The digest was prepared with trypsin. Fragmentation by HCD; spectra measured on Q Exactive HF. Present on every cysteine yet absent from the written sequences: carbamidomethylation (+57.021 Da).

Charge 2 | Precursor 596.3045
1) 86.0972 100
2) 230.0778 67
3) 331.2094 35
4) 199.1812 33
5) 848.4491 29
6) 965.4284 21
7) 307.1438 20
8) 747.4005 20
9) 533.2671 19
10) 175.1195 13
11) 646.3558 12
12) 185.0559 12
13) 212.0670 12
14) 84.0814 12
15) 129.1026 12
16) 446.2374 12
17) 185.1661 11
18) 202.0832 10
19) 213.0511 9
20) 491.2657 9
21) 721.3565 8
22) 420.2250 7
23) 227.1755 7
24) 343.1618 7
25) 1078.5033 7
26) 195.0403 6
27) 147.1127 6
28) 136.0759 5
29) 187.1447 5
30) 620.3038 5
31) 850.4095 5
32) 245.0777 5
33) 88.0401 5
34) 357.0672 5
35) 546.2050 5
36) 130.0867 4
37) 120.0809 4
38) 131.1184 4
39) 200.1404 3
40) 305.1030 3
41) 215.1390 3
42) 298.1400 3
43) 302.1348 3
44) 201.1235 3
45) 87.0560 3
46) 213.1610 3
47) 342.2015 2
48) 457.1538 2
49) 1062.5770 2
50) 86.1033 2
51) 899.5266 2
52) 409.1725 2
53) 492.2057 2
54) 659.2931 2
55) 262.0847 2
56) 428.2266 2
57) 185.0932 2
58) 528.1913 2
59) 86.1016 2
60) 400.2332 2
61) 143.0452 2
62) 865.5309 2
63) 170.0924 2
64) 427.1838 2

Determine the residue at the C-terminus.
K, that is, lysine.

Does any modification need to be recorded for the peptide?
No modifications to list.

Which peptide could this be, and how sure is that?
ILDETEALCK
Match probability: 99%
Not ruled out: none

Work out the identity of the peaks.
- y1, 147.1127
- y2, 307.1438
- y3, 420.2250
- y4, 491.2657
- y5, 620.3038
- y6, 721.3565
- y7, 850.4095
- y8, 965.4284
- y9, 1078.5033
- b2, 227.1755
- b3, 342.2015
- y1-H2O, 129.1026
- y1-NH3, 130.0867
- a2, 199.1812
- TEA internal, 302.1348
- imm(K-NH3), 84.0814
- imm(L/I), 86.0972
- imm(D), 88.0401

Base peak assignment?
m/z 86.0972 is due to imm(L/I), that is, the immonium ion of leucine or isoleucine.